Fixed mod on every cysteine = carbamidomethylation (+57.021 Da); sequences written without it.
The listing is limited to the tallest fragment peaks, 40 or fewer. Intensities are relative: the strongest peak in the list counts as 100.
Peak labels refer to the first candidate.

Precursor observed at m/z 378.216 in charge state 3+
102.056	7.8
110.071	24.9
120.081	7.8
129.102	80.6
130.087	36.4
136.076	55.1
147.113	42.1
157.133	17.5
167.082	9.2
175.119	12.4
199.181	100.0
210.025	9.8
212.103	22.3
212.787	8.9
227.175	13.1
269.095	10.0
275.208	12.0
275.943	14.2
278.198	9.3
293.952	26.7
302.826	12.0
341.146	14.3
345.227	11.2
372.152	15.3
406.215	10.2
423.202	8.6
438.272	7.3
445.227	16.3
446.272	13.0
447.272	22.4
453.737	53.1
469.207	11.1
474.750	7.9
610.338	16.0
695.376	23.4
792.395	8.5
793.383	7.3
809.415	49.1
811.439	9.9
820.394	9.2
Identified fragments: 199.181 is a2; 129.102 is y1-18; 136.076 is immonium Y; 453.737 is y7^2; 809.415 is y6; 147.113 is y1; 130.087 is y1-17; 695.376 is b6; 212.103 is int PN; 445.227 is y7-17^2; 372.152 is int NEQ; 341.146 is int PNE; 227.175 is b2; 302.826 is y7^3; 275.208 is y2; 469.207 is int PNEQ; 792.395 is y6-17; 102.056 is immonium E; 438.272 is b4
Candidate: LLPNEQYKK
Conf.: confident
PTMs: none | Elemental formula: C52H85N13O15 | Calculated monoisotopic mass: 1131.6288 Da | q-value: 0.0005 | Measured neutral mass: 1131.626 Da | Order not fixed by the main ion series: E5-Q6

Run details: The digesting enzyme was trypsin.